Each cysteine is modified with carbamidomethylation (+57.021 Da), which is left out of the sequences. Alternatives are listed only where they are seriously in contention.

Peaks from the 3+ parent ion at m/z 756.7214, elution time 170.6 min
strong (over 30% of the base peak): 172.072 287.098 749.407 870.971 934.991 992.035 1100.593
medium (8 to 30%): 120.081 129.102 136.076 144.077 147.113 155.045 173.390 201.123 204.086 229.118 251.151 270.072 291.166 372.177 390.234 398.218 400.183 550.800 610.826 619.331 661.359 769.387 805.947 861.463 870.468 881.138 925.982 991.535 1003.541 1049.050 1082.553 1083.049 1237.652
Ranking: {"NGDLEEIFLHPGESVIQVSGK": "99%"}
Modifications: none
Precursor error: -0.4 ppm
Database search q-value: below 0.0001
Measured neutral mass: 2267.142 Da
Annotated peaks: {"imm(F)": 120.08, "y1-H2O": 129.10, "a2": 144.08, "y1": 147.11, "b2-NH3": 155.05, "b2": 172.07, "internal DL-CO": 201.12, "internal DL": 229.12, "internal LH": 251.15, "b3-NH3": 270.07, "b3": 287.10, "y3": 291.17, "internal LEE": 372.18, "y4": 390.23, "internal FLH": 398.22, "b4": 400.18, "y11++": 550.80, "y12++": 619.33, "y18+++": 661.36, "y14++": 749.41, "y15++": 805.95, "y16-H2O++": 861.46, "y16++": 870.47, "y16++ M+1": 870.97, "y17-H2O++": 925.98, "y17++": 934.99, "y18++": 991.54, "y18++ M+1": 992.04, "y10": 1003.54, "y19++": 1049.05, "y11": 1100.59, "y12": 1237.65}

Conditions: Protease for the digest: trypsin. Fragmentation by HCD; spectra measured on Orbitrap Fusion.